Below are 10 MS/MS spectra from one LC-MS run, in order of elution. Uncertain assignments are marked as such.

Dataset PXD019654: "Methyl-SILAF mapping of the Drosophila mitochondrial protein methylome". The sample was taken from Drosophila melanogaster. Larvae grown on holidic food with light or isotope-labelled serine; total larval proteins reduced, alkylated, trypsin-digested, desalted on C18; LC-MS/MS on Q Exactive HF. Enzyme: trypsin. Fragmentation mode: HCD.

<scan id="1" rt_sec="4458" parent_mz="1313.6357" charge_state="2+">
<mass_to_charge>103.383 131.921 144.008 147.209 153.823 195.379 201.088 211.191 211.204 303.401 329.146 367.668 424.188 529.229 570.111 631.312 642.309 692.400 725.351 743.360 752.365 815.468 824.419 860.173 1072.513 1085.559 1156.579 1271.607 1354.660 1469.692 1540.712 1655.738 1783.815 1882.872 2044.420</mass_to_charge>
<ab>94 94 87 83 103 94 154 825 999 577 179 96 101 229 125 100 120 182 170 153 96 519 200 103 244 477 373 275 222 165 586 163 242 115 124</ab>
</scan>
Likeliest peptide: AEAEQITVKDGPDDTGNYYTRPGK selected as M+1 - 90%
Matched intensity: 45% | Protein's organism: Drosophila melanogaster
Explained peaks:
201.088  b2
329.146  int. AEQ
529.229  b5
642.309  b6
725.351  b7-H2O
743.360  b7
824.419  b8-H2O
1085.559  b10
1156.579  y10
1271.607  y11
1354.660  b13
1469.692  b14
1540.712  y14
1655.738  y15
1783.815  y16
1882.872  y17

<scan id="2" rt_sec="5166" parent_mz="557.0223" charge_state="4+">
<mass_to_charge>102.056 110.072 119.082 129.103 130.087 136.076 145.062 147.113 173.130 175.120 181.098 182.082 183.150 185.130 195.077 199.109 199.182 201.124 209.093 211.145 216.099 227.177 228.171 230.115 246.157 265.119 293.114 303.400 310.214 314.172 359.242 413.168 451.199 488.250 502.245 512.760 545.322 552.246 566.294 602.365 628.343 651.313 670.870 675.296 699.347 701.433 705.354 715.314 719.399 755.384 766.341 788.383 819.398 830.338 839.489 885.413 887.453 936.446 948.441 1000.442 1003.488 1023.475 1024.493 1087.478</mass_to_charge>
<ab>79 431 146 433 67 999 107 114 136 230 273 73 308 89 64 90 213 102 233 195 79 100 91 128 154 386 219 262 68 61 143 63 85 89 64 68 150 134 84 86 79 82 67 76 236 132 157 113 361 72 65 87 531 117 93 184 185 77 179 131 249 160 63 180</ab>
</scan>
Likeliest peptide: ISGASEKDIVHSGLDYTM[Oxidation]ER selected as M+1 - 99%
Matched intensity: 34% | Protein's organism: Drosophila melanogaster
Explained peaks:
102.056  imm. E
110.072  imm. H
136.076  imm. Y
173.130  a2
175.120  y1
201.124  b2
216.099  int. SGA
451.199  y3
488.250  y4-CH4SO
552.246  y4
651.313  y5-CH4SO
715.314  y5
755.384  b15 2+
766.341  y6-CH4SO
788.383  b8
830.338  y6
936.446  y8-CH4SO
948.441  y16 2+
1000.442  y8
1023.475  y9-CH4SO
1087.478  y9

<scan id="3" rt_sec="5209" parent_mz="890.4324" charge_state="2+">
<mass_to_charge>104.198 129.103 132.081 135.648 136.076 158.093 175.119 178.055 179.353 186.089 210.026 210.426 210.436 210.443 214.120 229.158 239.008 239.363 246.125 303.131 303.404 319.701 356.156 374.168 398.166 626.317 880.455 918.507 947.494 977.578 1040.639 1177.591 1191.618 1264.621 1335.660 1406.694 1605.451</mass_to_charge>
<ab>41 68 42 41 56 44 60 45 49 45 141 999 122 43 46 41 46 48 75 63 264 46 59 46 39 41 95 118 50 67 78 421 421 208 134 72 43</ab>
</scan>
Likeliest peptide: STNAAASPAEGATISEFR - 90%
Mass error: +3.8 ppm | Matched intensity: 29% | Protein's organism: Drosophila melanogaster
Explained peaks:
158.093  y1-NH3
175.119  y1
214.120  int. AAA
303.131  b3
356.156  b4-H2O
374.168  b4
880.455  y8
1177.591  y11
1264.621  y12
1335.660  y13
1406.694  y14

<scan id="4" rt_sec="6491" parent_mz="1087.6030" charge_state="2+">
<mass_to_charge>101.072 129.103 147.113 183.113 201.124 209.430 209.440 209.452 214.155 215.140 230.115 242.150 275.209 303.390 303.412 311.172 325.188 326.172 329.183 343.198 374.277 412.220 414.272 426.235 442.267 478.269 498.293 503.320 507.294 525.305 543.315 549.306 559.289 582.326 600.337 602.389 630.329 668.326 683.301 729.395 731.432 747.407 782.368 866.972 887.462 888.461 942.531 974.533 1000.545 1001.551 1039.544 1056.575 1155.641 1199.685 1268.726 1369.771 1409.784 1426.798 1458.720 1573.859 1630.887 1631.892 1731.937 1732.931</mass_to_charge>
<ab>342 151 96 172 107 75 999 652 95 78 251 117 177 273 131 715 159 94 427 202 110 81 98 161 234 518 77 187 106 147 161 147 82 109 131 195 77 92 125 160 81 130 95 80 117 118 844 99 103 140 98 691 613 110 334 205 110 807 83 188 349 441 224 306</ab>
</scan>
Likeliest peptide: VTQLTGFGTIVNPNEVEVKK selected as M+1 - 99%
Matched intensity: 72% | Protein's organism: Drosophila melanogaster
Explained peaks:
101.072  imm. Q
129.103  y1-H2O
147.113  y1
183.113  b2-H2O
201.124  b2
214.155  int. QL-CO
215.140  int. LT
230.115  int. TQ
242.150  int. QL
275.209  y2
311.172  b3-H2O
325.188  int. TQL-H2O
329.183  b3
343.198  int. TQL
374.277  y3
414.272  a4
442.267  b4
503.320  y4
525.305  b5-H2O
543.315  b5
582.326  b6-H2O
600.337  b6
602.389  y5
668.326  int. PNEVEV
729.395  b7-H2O
731.432  y6
747.407  b7
887.462  b9-H2O
888.461  b9-H2O 13C
942.531  y8
1000.545  b10-H2O
1001.551  b10-H2O 13C
1039.544  y9-NH3
1056.575  y9
1155.641  y10
1268.726  y11
1369.771  y12
1426.798  y13
1573.859  y14
1630.887  y15
1631.892  y15 13C
1731.937  y16
1732.931  y16 13C

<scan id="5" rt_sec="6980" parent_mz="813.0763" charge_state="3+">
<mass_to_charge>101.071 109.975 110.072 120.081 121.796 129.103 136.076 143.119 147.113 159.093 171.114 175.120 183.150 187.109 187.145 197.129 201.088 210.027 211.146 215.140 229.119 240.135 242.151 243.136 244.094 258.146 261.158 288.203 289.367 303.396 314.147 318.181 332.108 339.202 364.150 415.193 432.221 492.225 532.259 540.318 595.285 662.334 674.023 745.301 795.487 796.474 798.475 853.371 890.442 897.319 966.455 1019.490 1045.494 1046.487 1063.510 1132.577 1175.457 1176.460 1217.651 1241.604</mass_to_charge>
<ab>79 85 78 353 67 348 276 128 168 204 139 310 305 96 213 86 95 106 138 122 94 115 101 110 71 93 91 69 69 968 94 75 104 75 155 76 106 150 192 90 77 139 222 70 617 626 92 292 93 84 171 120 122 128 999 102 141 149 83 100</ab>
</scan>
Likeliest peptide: LGSVAESTQDGITLPLEEYNGNK selected as M+2 - 99%
Matched intensity: 35%
Explained peaks:
101.071  imm. Q
129.103  y1-H2O
136.076  imm. Y
143.119  a2
147.113  y1
171.114  b2
240.135  b3-H2O
258.146  b3
261.158  y2
318.181  y3
339.202  b4-H2O
415.193  y4-NH3
432.221  y4
532.259  y9 2+
595.285  y5
853.371  y7
966.455  y8
1046.487  y9-NH3
1063.510  y9
1241.604  b13-H2O

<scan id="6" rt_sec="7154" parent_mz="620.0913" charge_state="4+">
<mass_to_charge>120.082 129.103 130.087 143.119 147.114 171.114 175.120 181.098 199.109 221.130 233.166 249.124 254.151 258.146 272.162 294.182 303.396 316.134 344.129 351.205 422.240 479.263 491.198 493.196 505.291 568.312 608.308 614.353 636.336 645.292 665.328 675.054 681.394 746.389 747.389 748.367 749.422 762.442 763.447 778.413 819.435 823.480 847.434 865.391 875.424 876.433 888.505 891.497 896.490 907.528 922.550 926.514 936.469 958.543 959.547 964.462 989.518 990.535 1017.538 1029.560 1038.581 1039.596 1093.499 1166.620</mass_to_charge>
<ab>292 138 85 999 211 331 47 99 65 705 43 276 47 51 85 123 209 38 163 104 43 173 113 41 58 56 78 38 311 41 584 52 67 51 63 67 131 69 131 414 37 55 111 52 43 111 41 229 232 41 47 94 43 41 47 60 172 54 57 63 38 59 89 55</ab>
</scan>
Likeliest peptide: GITFEDVRVPKENVLIGEGAGFK selected as M+2 - 90% / GITFEDVRVPKEN[Deamidated]VLIGEGAGFK selected as M+1 - 5%
Deamidation and a 13C precursor both add about 1 Da.
Matched intensity: 62% | Protein's organism: Drosophila melanogaster
Explained peaks (best match):
120.082  imm. F
129.103  y1-H2O
130.087  y1-NH3
143.119  a2
147.114  y1
171.114  b2
221.130  int. TF-CO
249.124  int. TF
254.151  b3-H2O
258.146  int. KE
272.162  b3
294.182  y2
351.205  y3
422.240  y4
479.263  y5
493.196  int. TFED
568.312  int. PKENV
608.308  y6
645.292  b6-H2O
665.328  y7
681.394  int. PKENVL
778.413  y8
891.497  y9
990.535  b18-NH3 2+
1017.538  b9

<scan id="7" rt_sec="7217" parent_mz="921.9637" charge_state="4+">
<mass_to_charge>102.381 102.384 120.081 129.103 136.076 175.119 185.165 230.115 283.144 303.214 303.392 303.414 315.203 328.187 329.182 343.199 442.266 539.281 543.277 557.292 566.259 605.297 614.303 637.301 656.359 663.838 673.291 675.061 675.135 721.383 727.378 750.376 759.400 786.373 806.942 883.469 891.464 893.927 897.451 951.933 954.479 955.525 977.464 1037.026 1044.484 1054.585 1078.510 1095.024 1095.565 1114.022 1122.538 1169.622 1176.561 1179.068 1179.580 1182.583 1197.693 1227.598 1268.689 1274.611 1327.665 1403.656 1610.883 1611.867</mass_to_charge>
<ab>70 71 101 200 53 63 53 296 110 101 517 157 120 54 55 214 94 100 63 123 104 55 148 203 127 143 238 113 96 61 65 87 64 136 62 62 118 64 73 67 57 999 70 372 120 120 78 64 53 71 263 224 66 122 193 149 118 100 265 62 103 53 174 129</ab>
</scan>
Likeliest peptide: IKEFHDINTEVLGVSVDSHFSHLTWC[Carbamidomethyl]NVDRK selected as M+2 - 90%
Matched intensity: 27% | Protein's organism: Drosophila melanogaster
Explained peaks:
120.081  imm. F
129.103  y1-H2O
303.214  y2
328.187  b5 2+
329.182  int. INT
343.199  int. GVSV
605.297  b10-H2O 2+
614.303  b10 2+
663.838  b11 2+
883.469  b7
891.464  b16 2+
893.927  y14 2+
977.464  y7
1044.484  y17 2+
1078.510  y8
1114.022  y19-NH3 2+
1122.538  y19 2+
1179.068  y20 2+
1179.580  b30 3+
1227.598  b10

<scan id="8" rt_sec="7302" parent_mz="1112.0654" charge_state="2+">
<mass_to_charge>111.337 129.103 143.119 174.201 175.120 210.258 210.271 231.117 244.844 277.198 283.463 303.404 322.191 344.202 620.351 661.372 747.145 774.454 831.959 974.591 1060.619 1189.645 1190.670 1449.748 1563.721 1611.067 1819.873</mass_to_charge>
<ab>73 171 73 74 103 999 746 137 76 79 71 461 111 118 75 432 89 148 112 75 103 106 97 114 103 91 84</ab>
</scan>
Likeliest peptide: VMIATQEEMESAKLPLEFR selected as M+1 - 80% / VMIATQ[Deamidated]EEMESAKLPLEFR - 15%
Deamidation and a 13C precursor both add about 1 Da.
Protein's organism: Drosophila melanogaster
Explained peaks (best match):
175.120  y1
231.117  b2
322.191  y2
344.202  b3
661.372  y5
774.454  y6
1060.619  y9
1449.748  y12

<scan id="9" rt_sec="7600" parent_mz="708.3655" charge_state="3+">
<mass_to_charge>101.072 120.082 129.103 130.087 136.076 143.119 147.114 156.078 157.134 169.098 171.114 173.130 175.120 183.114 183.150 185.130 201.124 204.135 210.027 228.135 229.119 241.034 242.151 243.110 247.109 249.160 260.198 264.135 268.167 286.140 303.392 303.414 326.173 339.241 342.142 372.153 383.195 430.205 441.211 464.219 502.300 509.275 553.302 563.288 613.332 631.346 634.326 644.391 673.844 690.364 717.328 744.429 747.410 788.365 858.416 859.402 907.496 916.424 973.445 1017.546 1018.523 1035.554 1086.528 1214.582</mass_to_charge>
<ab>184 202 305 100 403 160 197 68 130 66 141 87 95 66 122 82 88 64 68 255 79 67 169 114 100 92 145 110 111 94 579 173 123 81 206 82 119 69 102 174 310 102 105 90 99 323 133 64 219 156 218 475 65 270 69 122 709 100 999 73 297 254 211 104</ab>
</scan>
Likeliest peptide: KGMADVDAAGGIQYLENQLK selected as M+2 - 99%
Matched intensity: 64%
Explained peaks:
101.072  imm. Q
129.103  y1-H2O
130.087  y1-NH3
136.076  imm. Y
143.119  int. GI-CO
147.114  y1
169.098  b2-NH3
171.114  int. GI
228.135  int. GGI
242.151  int. IQ
243.110  int. NQ
260.198  y2
286.140  int. ADV
372.153  int. ENQ
430.205  b9 2+
502.300  y4
509.275  y8-H2O 2+
613.332  y5-H2O
631.346  y5
717.328  b7
744.429  y6
788.365  b8
858.416  b17-H2O 2+
859.402  b9
907.496  y7
916.424  b10
973.445  b11
1017.546  y8-H2O
1018.523  y8-NH3
1035.554  y8
1086.528  b12
1214.582  b13

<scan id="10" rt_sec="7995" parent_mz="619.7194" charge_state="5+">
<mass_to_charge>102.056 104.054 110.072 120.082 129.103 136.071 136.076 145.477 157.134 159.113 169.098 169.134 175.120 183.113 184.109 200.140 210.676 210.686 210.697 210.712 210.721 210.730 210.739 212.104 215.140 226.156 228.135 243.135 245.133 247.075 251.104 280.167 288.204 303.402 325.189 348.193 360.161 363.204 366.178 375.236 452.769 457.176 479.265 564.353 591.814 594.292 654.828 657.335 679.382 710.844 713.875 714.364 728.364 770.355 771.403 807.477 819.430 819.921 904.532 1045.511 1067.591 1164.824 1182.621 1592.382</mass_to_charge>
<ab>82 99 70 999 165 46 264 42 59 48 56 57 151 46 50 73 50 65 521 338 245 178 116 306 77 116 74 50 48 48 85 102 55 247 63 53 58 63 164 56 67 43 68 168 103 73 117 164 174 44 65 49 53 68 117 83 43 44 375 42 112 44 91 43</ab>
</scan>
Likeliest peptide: LDHIDKETLENFPNIMDYPKDYILR selected as M+2 - 95%
Matched intensity: 60% | Protein's organism: Drosophila melanogaster
Explained peaks:
102.056  imm. E
104.054  imm. M
110.072  imm. H
120.082  imm. F
136.076  imm. Y
175.120  y1
184.109  int. PN-CO
200.140  int. NI-CO
212.104  int. PN
215.140  int. TL
226.156  int. PK
228.135  int. NI
243.135  int. LE
245.133  int. IM
247.075  int. MD
288.204  y2
325.189  int. PNI
360.161  int. IMD
366.178  b3
452.769  y7 2+
479.265  b4
564.353  y4
591.814  y9 2+
594.292  b5
654.828  b11 2+
657.335  y10 2+
679.382  y5
713.875  y11 2+
714.364  y17 3+
728.364  b12 2+
807.477  y6
819.430  y13 2+
904.532  y7
1067.591  y8
1182.621  y9